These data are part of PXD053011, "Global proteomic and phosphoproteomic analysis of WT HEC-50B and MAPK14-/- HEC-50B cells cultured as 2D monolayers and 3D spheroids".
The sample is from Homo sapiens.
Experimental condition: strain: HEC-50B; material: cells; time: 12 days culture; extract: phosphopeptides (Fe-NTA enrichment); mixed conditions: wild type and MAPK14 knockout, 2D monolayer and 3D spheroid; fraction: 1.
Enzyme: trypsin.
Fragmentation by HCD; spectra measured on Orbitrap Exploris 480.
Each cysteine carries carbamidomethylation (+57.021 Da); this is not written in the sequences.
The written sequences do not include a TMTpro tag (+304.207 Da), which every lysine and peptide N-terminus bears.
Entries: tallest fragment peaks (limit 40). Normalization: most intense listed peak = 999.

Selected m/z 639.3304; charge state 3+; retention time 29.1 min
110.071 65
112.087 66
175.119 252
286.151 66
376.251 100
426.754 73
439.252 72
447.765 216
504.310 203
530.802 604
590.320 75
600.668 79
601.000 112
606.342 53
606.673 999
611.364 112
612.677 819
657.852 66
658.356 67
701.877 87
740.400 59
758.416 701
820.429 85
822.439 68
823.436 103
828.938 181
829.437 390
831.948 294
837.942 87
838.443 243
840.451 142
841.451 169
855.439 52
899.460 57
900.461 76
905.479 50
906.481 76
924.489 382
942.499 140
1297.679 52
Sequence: AQPHRPS(ph)PASSLQR
Confidence: 0.99
Modifications: phosphorylation on S7 | Elemental formula: C72[13C]7H132N25[15N]2O26P | Calculated monoisotopic mass: 1914.9750 Da | Precursor error: -2.9 ppm | Intensity explained: 54% | Bonds covered: 6 of 13 | From protein: SH3 and PX domain-containing protein 2A (SH3PXD2A, Q5TCZ1) | Specificity: one end was not made by the enzyme | Stretches of unproven order: P3-R5, P6-S7, P8-A9, S10-Q13
Peak assignments:
mz,ion
110.071,imm H
112.087,imm R-NH3
175.119,y1
286.151,y2-NH3
376.251,b1
439.252,b5-NH3^2
447.765,b5^2
504.310,b2
530.802,b7-H3PO4^2
590.320,y5
606.673,precursor-H3PO4^3
657.852,y12-H3PO4^2
658.356,b10-H3PO4^2
701.877,b11-H3PO4^2
740.400,y7-H2O
758.416,y7
924.489,y9-H3PO4